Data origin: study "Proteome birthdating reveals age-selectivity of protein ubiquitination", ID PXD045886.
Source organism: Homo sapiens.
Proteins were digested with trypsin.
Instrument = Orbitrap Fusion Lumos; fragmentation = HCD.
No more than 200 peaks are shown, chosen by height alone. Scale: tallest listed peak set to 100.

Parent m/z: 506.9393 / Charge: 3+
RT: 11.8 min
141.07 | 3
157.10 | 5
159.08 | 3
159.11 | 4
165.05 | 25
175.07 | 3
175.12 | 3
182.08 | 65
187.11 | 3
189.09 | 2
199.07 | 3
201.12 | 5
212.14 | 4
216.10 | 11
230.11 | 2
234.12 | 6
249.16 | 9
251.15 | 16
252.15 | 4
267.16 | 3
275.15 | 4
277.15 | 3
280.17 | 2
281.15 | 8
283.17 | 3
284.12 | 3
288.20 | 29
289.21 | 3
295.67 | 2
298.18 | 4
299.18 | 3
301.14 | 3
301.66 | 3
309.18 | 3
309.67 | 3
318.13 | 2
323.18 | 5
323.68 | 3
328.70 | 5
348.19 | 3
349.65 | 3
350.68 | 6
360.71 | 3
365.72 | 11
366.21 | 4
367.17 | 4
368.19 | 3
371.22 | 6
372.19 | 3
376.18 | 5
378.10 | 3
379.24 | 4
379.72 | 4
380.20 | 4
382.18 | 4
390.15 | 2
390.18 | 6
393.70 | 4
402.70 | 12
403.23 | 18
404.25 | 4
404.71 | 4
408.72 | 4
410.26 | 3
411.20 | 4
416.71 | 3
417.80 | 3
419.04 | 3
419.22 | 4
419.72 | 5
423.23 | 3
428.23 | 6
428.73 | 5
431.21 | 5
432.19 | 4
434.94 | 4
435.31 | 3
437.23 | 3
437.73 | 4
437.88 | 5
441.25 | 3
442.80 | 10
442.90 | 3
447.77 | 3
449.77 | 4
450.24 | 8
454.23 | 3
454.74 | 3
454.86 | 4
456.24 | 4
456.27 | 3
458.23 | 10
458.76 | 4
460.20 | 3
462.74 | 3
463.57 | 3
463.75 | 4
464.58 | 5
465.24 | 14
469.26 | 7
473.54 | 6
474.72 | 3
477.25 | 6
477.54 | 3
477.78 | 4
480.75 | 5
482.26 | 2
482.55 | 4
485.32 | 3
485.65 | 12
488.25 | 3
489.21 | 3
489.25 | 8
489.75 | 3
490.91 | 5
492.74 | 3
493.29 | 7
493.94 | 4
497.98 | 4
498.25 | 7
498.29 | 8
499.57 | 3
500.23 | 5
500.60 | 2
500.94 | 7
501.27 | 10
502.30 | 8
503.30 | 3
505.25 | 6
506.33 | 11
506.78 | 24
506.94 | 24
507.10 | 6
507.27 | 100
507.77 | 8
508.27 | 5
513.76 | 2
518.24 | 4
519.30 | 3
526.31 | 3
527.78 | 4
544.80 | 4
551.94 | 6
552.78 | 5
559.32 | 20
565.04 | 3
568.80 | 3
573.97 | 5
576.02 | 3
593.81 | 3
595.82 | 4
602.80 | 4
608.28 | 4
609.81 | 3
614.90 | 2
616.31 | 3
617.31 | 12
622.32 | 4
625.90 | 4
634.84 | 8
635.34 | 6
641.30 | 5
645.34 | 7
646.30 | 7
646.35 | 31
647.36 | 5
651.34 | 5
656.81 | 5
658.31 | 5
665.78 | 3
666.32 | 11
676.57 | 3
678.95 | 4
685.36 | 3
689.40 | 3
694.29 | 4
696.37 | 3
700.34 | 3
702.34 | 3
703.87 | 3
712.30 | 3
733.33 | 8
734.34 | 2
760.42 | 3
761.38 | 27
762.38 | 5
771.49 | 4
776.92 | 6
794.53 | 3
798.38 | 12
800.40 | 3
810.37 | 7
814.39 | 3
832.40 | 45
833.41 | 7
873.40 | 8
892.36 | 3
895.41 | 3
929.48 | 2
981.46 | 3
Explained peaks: 175.12 -> y_1, 288.20 -> y_2, 403.23 -> y_3, 502.30 -> y_4, 559.32 -> y_5, 280.17 -> y_5^2, 646.35 -> y_6, 761.38 -> y_7, 416.71 -> y_8^2, 929.48 -> y_9, 465.24 -> y_9^2, 513.76 -> y_10^2, 634.84 -> y_11^2, 251.15 -> b_2, 493.29 -> b_3, 295.67 -> b_4^2, 379.72 -> b_6^2, 437.23 -> b_7^2, 480.75 -> b_8^2, 616.31 -> b_11^2, 372.19 -> y_7-H2O^2, 456.24 -> y_9-H2O^2, 505.25 -> y_10-NH3^2, 428.23 -> b_7-H2O^2, 500.94 -> p-H2O^3, 506.94 -> p^3, 284.12 -> internal-PAD, 252.15 -> b_2 isotope, 289.21 -> y_2 isotope, 428.73 -> b_7-H2O^2 isotope, 501.27 -> p-H2O^3 isotope, 503.30 -> y_4 isotope, 647.36 -> y_6 isotope, 762.38 -> y_7 isotope
Peptide candidates:
* LHK(gg)PPADSGVDLR [firm]
PTMs: a diglycine remnant of ubiquitin on K3
Theoretical neutral mass: 1517.7950 Da
Precursor error: +0.7 ppm
Share of listed intensity explained: 23%
Backbone bonds with an ion: 11 of 12
Protein: Monocarboxylate transporter 4 (SLC16A3, O15427)
Residues: 429-441
Taxon: Homo sapiens
Measured neutral mass: 1517.796 Da
Order taken from the database: L1-H2